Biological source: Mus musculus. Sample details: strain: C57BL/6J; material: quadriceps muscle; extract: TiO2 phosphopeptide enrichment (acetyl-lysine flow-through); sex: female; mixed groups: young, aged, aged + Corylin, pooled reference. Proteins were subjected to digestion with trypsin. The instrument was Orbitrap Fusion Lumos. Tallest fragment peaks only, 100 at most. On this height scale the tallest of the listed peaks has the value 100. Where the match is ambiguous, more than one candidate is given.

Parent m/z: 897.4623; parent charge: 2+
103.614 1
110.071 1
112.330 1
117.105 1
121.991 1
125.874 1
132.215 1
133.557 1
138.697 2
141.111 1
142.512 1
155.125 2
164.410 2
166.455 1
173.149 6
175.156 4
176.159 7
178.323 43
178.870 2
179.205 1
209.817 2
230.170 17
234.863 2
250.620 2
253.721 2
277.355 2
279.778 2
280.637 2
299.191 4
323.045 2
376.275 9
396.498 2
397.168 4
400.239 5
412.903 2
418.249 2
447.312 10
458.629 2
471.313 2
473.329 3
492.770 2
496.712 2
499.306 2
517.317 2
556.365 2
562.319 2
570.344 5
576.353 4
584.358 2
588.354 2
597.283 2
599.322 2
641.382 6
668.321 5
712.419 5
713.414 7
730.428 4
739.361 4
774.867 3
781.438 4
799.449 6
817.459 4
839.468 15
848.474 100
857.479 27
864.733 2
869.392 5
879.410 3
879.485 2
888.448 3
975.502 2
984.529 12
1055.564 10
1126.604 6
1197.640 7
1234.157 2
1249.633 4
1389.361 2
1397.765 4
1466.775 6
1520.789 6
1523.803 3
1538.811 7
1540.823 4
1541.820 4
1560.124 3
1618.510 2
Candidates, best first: {"[+229.1629]-S[+79.9663]TVAAASPSHEAK[+229.1629]": "secure"}
Modifications: a TMT 6/10/11-plex tag on the N-terminus, phosphorylation on S1 and a TMT 6/10/11-plex tag on K13
Formula: C68[13C]8H127N18[15N]2O27P
Share of listed intensity explained: 51%
Cleavages seen: 9 of 12
Precursor neutral mass: 1792.910 Da
Cleavage: one end was not made by the enzyme
Peak identities: 376.275 [y1]; 447.312 [y2]; 576.353 [y3]; 713.414 [y4]; 984.529 [y7]; 492.770 [y7++]; 1055.564 [y8]; 1126.604 [y9]; 1197.640 [y10]; 599.322 [y10++]; 1397.765 [y12]; 397.168 [b1]; 597.283 [b3]; 668.321 [b4]; 739.361 [b5]; 879.485 [y6-H2O]; 400.239 [b2-H3PO4]; 499.306 [b3-H3PO4]; 570.344 [b4-H3PO4]; 641.382 [b5-H3PO4]; 712.419 [b6-H3PO4]; 799.449 [b7-H3PO4]; 879.410 [b7-H2O]; 1249.633 [b11-H3PO4]; 848.474 [precursor-H3PO4++]; 110.071 [imm H]; 230.170 [cleaved tag]